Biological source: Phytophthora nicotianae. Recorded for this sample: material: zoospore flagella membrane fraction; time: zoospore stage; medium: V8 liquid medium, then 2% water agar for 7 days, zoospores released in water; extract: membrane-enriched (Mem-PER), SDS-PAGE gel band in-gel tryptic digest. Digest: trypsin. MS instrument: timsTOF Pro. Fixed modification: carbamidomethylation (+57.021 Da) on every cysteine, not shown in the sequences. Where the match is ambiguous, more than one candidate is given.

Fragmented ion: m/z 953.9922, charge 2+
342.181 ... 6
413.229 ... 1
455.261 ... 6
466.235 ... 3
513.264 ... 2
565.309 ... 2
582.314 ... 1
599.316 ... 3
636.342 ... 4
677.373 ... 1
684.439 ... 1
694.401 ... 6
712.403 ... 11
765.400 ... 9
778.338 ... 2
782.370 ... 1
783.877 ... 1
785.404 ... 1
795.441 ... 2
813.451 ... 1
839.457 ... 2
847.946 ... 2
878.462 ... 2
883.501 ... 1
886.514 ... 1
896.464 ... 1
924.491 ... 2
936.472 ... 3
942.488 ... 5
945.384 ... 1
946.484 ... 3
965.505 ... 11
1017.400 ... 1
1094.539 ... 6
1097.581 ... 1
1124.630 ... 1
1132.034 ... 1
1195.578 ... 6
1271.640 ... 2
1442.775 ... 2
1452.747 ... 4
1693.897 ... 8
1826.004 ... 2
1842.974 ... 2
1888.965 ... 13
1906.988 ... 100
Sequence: VNQIGSITESIEAVTM[Oxidation]AK
Estimated confidence: secure, 99%
Matched intensity: 76%
Bond coverage: 11 of 17
Neutral mass: 1905.970 Da
Stretches of unproven order: V1-N2, G5-S6, I11-E12, T15-K18
Peak identities:
342.181 b3+
455.261 b4+
466.235 y4+
565.309 y5+
599.316 b6+
636.342 y6+
694.401 b7-H2O+
712.403 b7+
795.441 b8-H2O+
813.451 b8+
878.462 y8+
924.491 b9-H2O+
942.488 b9+
965.505 y9+
1094.539 y10+
1195.578 y11+
1271.640 b12+
1452.747 y14+
1693.897 y16+
1906.988 p+